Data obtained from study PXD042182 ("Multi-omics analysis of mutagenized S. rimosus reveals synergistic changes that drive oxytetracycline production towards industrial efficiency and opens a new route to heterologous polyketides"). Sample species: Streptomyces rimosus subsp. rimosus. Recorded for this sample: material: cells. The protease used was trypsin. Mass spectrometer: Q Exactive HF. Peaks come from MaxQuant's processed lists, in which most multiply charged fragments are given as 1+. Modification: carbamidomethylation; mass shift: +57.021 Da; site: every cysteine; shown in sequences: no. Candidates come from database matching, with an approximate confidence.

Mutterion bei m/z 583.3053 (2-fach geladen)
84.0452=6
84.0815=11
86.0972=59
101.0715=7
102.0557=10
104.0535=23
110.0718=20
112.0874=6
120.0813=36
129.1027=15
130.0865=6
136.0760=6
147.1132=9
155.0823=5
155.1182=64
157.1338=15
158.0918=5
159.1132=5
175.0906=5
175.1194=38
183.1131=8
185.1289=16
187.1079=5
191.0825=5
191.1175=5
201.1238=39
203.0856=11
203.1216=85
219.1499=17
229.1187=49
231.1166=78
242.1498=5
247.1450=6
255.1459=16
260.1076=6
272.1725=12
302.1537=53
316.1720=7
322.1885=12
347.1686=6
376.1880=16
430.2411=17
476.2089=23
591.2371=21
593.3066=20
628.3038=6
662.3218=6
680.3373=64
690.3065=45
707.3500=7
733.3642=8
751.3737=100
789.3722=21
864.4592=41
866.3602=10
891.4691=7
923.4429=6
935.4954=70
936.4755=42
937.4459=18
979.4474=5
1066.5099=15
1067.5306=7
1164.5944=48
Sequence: VMALASYGTPR [confident]
Formula: C51H84N14O15S; Matched intensity: 55%; Bonds covered: 8 of 10; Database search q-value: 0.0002; Neutral mass: 1164.596 Da; Order taken from the database: V1-M2, G8-T9
Peak labels: 86.0972 [immonium L/I]; 104.0535 [immonium M]; 112.0874 [immonium R-NH3]; 136.0760 [immonium Y]; 157.1338 [int(AL-CO)]; 158.0918 [y1-NH3]; 175.0906 [int(MA-CO)]; 175.1194 [y1]; 185.1289 [int(AL)]; 203.0856 [int(MA)]; 203.1216 [a2]; 231.1166 [b2]; 255.1459 [y2-NH3]; 272.1725 [y2]; 302.1537 [b3]; 316.1720 [int(MAL)]; 376.1880 [y7²⁺]; 430.2411 [y4]; 593.3066 [y5]; 662.3218 [y6-H2O]; 680.3373 [y6]; 733.3642 [y7-H2O]; 751.3737 [y7]; 864.4592 [y8]; 935.4954 [y9]